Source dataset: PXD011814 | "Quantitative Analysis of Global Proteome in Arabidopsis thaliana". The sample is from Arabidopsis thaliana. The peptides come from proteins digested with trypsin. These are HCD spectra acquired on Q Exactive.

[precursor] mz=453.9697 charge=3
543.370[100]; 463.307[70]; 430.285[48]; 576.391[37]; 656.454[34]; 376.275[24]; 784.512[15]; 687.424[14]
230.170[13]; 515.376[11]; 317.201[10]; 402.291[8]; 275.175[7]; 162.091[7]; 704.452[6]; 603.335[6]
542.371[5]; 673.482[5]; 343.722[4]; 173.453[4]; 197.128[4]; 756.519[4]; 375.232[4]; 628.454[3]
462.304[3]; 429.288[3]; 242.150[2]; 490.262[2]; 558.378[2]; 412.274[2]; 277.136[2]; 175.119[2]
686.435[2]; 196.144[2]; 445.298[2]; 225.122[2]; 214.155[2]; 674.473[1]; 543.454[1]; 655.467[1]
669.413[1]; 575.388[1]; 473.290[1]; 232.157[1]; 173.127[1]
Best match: [TMT6plex]-SLLLQLSK[TMT6plex]
Match probability: 0.99
Modified residues: a TMT 6/10/11-plex tag on the N-terminus and a TMT 6/10/11-plex tag on K8
Molecular formula: C57[13C]8H116N12[15N]2O16
Calculated monoisotopic mass: 1358.8903 Da
Error: -2.2 ppm
Matched intensity: 86%
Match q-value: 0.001
Precursor neutral mass: 1358.887 Da
Marked peaks: b(3)+ = 543.370, y(2)+ = 463.307, b(2)+ = 430.285, y(3)+ = 576.391, b(4)+ = 656.454, y(1)+ = 376.275, b(5)+ = 784.512, y(4)-NH3+ = 687.424, whole tag = 230.170, a(3)+ = 515.376, b(1)+ = 317.201, a(2)+ = 402.291, y(4)+ = 704.452, y(4)-H2O++ = 343.722, a(5)+ = 756.519, internal-LQ = 242.150, y(3)-H2O+ = 558.378, b(2)-H2O+ = 412.274, y(4)-H2O+ = 686.435, y(2)-H2O+ = 445.298, internal-LQ-CO = 214.155, y(2)++ = 232.157